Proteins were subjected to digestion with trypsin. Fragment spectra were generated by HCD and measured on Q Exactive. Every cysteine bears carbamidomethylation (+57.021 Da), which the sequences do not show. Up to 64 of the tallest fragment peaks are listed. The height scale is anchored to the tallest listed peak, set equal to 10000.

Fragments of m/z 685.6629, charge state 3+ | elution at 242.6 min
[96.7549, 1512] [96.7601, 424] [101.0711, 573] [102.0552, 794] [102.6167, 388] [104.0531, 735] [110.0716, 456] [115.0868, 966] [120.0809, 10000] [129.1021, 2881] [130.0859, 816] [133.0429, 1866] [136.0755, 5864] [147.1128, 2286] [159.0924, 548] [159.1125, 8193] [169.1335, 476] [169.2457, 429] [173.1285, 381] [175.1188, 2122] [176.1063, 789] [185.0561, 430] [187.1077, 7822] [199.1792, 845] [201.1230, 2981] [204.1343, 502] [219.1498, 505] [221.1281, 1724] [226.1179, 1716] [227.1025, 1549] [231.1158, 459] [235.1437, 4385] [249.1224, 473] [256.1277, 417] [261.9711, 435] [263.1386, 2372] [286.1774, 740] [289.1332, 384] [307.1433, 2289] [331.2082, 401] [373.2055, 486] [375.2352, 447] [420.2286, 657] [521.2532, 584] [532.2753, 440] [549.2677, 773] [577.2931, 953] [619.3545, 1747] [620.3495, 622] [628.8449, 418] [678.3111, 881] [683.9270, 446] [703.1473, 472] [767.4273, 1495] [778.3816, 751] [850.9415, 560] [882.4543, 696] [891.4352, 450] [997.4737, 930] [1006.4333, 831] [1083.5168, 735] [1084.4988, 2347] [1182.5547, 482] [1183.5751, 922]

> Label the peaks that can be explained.
imm E 102.0552, imm F 120.0809, y1-18 129.1021, y1-17 130.0859, imm C(cam) 133.0429, imm Y 136.0755, y1 147.1128, a2 235.1437, b2 263.1386, y2-18 289.1332, y2 307.1433, y3 420.2286, y4 549.2677, b5 577.2931, y5 678.3111, y7 891.4352, y8 1006.4333

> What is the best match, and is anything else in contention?
1. YVVTNPEFVDNVEEICK, 0.99
Another precursor seems to contribute: SVVSDDFPFTVR/2 at m/z 684.84, with y1 175.1188, b2 187.1077, b3 286.1774, b4 373.2055, y3 375.2352, y5 619.3545